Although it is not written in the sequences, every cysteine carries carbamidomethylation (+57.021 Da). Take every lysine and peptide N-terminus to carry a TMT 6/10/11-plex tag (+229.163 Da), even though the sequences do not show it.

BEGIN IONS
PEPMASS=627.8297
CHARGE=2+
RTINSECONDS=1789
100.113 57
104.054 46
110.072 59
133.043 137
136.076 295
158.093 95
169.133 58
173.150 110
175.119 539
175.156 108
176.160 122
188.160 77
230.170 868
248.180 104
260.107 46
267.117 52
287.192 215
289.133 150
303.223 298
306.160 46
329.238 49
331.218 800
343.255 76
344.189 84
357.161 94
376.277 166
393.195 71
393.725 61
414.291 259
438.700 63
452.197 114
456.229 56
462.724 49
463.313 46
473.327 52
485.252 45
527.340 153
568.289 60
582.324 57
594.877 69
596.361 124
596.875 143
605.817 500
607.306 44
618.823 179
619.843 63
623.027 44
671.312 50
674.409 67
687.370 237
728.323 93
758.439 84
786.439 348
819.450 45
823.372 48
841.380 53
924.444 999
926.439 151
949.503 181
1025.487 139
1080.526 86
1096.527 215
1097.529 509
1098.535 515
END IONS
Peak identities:
y1 +R	175.119
y2 +M	306.160
y4 +VY	568.289
y5 +C	728.323
y7 +PV	924.444
y7^2	462.724
b1 +T	331.218
b3 +PV	527.340
b4 +C	687.370
b5 +V	786.439
b6 +Y	949.503
y1-NH3	158.093
y2-NH3	289.133
y3-NH3	452.197
a1	303.223
a5	758.439
precursor-H2O^2	618.823
int. VC	260.107
int. PVC	357.161
int. PVCV	456.229
Imm-M	104.054
Imm-C(cam)	133.043
Imm-Y	136.076
cleaved tag	230.170
Assignment: TPVCVYMR
Confidence in the match: 0.99
Molecular formula: C52[13C]4H92N13[15N]O14S2 | Theoretical neutral mass: 1253.6463 Da | Matched intensity: 55% | Cleavages seen: 6 of 7 | Protein's organism: Mus musculus

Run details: Derived from Mus musculus. For digestion, trypsin was used. What were the spectra measured on? Q Exactive.